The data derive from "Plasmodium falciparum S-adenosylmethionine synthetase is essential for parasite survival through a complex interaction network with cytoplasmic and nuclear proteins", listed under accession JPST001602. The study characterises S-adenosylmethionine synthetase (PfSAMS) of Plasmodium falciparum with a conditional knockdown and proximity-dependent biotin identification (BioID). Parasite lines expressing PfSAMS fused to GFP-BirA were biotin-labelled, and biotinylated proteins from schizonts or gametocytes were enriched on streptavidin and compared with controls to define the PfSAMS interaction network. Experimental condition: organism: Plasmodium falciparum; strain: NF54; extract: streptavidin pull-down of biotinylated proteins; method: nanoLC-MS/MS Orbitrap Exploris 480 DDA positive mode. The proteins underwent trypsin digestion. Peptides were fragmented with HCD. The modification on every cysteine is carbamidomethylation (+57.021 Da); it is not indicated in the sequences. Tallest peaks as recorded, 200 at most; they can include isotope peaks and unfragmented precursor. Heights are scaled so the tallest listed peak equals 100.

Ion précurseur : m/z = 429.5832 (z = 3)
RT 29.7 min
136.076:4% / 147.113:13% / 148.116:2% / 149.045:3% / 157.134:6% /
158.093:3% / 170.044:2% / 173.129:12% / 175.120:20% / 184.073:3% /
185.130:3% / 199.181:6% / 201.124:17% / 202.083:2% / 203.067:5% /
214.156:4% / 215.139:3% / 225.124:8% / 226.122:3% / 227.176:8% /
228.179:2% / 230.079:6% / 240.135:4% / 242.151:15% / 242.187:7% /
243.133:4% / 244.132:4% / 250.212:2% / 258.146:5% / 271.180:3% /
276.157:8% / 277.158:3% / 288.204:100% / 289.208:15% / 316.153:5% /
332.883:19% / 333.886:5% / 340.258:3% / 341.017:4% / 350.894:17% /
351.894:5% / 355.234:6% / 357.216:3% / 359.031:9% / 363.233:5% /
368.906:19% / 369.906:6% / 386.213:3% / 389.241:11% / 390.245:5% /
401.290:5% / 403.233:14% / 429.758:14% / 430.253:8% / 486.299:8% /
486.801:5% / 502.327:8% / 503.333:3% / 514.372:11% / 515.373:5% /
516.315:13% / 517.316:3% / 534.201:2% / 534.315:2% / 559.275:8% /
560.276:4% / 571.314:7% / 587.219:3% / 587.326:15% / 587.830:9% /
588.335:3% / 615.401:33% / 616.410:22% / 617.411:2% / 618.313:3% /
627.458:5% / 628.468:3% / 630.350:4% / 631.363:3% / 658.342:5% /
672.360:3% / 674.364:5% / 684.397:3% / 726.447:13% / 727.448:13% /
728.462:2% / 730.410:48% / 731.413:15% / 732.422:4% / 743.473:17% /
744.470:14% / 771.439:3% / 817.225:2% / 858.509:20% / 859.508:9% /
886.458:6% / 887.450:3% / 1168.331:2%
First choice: ISDIKDVIDIR (99%)
Bonds covered: 10 of 10
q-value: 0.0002
Stretches of unproven order: none
Fragment assignments: 158.093 is y(1)-NH3, 173.129 is a(2), 175.120 is y(1), 201.124 is b(2), 203.067 is int. SD, 242.187 is int. IK, 244.132 is int. KD, 271.180 is y(2)-NH3, 288.204 is y(2), 289.208 is y(2) iso1, 316.153 is b(3), 357.216 is int. DIK, 386.213 is b(7)²⁺, 403.233 is y(3), 486.299 is y(8)²⁺, 486.801 is y(8)²⁺ iso1, 516.315 is y(4), 517.316 is y(4) iso1, 587.326 is y(10)²⁺, 587.830 is y(10)²⁺ iso1, 588.335 is y(10)²⁺ iso2, 672.360 is b(6), 730.410 is y(6), 731.413 is y(6) iso1, 732.422 is y(6) iso2, 858.509 is y(7), 859.508 is y(7) iso1